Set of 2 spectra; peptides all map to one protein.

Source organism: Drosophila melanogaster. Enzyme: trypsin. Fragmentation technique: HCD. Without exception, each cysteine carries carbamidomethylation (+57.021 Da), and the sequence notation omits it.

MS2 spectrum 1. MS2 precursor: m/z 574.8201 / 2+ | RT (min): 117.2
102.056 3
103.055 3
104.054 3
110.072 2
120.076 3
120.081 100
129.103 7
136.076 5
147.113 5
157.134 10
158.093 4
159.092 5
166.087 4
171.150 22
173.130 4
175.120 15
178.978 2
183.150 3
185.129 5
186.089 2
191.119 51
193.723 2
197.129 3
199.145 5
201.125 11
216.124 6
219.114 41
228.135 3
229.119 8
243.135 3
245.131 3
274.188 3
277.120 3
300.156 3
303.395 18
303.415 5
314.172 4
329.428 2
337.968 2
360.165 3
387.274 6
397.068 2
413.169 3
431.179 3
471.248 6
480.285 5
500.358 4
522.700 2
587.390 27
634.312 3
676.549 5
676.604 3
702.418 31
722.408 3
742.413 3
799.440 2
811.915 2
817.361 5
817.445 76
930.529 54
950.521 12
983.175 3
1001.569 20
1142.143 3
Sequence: FAIDDSLLVR - 0.99
Fragment ions: 120.081 [imm. F], 157.134 [int AI-CO], 158.093 [y1-NH3], 173.130 [int SL-CO], 175.120 [y1], 185.129 [int AI], 191.119 [a2], 201.125 [int SL], 219.114 [b2], 229.119 [int ID], 274.188 [y2], 300.156 [int AID], 387.274 [y3], 431.179 [int IDDS], 500.358 [y4], 587.390 [y5], 702.418 [y6], 799.440 [y7-H2O], 817.445 [y7], 930.529 [y8], 1001.569 [y9]

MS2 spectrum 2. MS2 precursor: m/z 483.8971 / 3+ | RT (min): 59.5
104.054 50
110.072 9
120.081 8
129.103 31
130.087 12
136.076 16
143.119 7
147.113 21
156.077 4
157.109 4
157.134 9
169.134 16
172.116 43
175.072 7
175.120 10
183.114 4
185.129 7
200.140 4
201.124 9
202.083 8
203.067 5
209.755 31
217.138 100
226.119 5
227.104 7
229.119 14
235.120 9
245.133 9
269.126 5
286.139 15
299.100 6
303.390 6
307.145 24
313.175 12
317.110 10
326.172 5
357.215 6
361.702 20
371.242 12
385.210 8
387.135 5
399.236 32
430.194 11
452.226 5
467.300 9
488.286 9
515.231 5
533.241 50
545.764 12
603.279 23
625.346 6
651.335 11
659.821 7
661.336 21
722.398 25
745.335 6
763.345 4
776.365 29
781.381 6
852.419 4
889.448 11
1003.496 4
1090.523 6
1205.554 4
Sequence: MIDSNLDKPECK - 0.99
Fragment ions: 104.054 [imm. M], 129.103 [y1-H2O], 130.087 [y1-NH3], 147.113 [y1], 175.072 [int DS-CO], 201.124 [int ID-CO], 202.083 [int SN], 203.067 [int DS], 217.138 [a2], 227.104 [int PE], 229.119 [int ID], 245.133 [b2], 299.100 [int DSN-H2O], 307.145 [y2], 317.110 [int DSN], 357.215 [int LDK], 387.135 [int PEC], 430.194 [int IDSN], 515.231 [y4-H2O], 533.241 [y4], 545.764 [y9++], 603.279 [y10++], 659.821 [y11++], 661.336 [y5], 776.365 [y6], 889.448 [y7], 1003.496 [y8], 1090.523 [y9], 1205.554 [y10]

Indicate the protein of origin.
Adenylate kinase 2 (Ak2, Q9U915).

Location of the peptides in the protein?
MIDSNLDKPECK (85-96), FAIDDSLLVR (131-140).

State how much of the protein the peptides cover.
22 of 240 residues, which is 9%.